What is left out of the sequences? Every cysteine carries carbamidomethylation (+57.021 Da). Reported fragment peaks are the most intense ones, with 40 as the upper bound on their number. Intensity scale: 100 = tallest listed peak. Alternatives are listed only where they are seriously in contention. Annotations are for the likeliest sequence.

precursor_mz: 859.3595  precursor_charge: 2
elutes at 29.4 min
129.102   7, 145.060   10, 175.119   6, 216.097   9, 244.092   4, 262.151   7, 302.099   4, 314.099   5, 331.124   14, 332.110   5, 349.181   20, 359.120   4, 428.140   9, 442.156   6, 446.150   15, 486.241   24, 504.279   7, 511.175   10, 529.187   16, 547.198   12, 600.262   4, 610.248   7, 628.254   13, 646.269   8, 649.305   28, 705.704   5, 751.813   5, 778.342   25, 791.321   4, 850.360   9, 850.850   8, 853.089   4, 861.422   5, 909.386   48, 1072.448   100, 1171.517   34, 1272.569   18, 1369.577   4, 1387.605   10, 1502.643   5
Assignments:
mz,ion
175.119,y1 +R
262.151,y2 +S
349.181,y3 +S
486.241,y4 +H
649.305,y5 +Y
778.342,y6 +E
909.386,y7 +M
1072.448,y8 +Y
1171.517,y9 +V
1272.569,y10 +T
751.813,y12++ +DD
145.060,b2 +SG
216.097,b3 +A
331.124,b4 +D
446.150,b5 +D
547.198,b6 +T
646.269,b7 +V
1369.577,y11-H2O
428.140,b5-H2O
529.187,b6-H2O
628.254,b7-H2O
791.321,b8-H2O
850.360,p-H2O++
850.850,p-NH3++
244.092,int. GAD
302.099,int. ADD
314.099,int. DDT-H2O
332.110,int. DDT
359.120,int. GADD
Interpretation: SGADDTVYMEYHSSR
Probability correct: 99%
Close rivals: none in contention
Formula: C71H104N20O28S; Precursor mass error: -0.3 ppm; Cleavages seen: 13 of 14; Protein match: General transcription and DNA repair factor IIH helicase/translocase subunit XPB (ERCC3, P19447); Residues: 751-765; Organism: Homo sapiens; Order taken from the database: S1-G2

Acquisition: The sample was prepared from Homo sapiens. Sample conditions: strain: K562; treatment: none (nuclear proteome); extract: nuclear extract, FASP digest; method: label-free, SAX fractionation; fraction: SAX pH 4. Fragmentation method: HCD.